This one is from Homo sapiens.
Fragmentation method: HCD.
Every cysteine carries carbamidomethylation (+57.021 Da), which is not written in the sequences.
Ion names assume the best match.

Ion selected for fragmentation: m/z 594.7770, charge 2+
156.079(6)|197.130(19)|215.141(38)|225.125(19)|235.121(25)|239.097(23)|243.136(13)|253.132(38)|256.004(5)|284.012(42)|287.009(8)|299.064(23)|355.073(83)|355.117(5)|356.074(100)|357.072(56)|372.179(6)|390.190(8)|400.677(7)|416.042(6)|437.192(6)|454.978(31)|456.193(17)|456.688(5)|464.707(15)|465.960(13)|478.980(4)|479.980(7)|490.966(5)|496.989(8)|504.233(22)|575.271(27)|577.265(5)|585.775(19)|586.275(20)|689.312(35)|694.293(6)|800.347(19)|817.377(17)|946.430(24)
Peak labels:
mz,ion
156.079,y1+
253.132,y2+
390.190,y3+
504.233,y4+
575.271,y5+
689.312,y6+
817.377,y7+
946.430,y8+
243.136,b2+
372.179,b3+
235.121,y2-H2O+
800.347,y7-NH3+
400.677,y7-NH3++
464.707,y8-H2O++
225.125,b2-H2O+
215.141,a2+
585.775,prec-H2O++
586.275,prec-NH3++
437.192,internal NANH
Best match: ELEQNANHPH, 99%
Elemental formula: C49H73N17O18
Share of listed intensity explained: 44%
Cleavages seen: 8 of 9
Species: Homo sapiens
Neutral mass: 1187.539 Da